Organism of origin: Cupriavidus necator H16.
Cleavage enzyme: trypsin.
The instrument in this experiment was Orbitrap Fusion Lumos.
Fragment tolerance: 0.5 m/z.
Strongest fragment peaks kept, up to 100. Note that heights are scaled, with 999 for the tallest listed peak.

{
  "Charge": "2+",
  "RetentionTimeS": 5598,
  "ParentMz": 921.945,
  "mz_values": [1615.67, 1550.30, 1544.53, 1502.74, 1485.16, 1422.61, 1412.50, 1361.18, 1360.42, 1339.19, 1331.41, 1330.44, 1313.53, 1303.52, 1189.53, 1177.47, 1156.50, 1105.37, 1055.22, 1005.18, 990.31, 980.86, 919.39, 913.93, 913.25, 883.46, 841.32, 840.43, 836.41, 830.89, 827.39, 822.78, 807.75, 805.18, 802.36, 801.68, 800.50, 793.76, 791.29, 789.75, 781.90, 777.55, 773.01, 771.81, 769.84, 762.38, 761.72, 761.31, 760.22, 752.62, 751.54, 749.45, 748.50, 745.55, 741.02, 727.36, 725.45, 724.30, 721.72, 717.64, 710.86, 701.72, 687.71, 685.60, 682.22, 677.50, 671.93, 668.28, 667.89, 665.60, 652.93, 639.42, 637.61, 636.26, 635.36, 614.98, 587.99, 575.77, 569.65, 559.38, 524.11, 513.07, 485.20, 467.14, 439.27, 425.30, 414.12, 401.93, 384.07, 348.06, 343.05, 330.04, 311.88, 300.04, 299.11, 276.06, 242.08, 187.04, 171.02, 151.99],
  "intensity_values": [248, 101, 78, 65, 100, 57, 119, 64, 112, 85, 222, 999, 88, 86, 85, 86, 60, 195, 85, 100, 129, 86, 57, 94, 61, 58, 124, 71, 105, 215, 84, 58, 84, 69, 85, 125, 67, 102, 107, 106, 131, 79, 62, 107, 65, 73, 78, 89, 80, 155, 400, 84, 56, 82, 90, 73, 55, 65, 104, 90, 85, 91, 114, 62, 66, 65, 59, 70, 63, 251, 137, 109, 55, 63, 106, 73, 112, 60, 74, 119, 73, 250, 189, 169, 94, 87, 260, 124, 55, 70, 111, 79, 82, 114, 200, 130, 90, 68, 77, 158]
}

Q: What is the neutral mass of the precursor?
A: Applying (m/z − 1.00728) × 2 yields 1841.875 Da.

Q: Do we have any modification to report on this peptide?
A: No modifications to list.

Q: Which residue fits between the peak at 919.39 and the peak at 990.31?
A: The gap is 70.92, which matches alanine (A), residue mass 71.04.

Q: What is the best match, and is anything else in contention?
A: ADLNVPQDAAGAITDDTR - very high, 99%

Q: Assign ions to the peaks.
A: b2 187.04 | y2 276.06 | b3 300.04 | b4 414.12 | a5 485.20 | b5 513.07 | y13(2+) 665.60 | y7 791.29 | y9 919.39 | y10 990.31 | y11 1105.37 | y13 1330.44 | y13 isotope 1331.41 | y14-NH3 1412.50

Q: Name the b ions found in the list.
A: b2, b3, b4 and b5.

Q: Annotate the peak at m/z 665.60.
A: m/z 665.60, ion y13(2+), the last 13 residues (PQDAAGAITDDTR), charge 2+.

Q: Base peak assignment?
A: The identity of the m/z 1330.44 peak is y13: the last 13 residues (PQDAAGAITDDTR), charge 1+.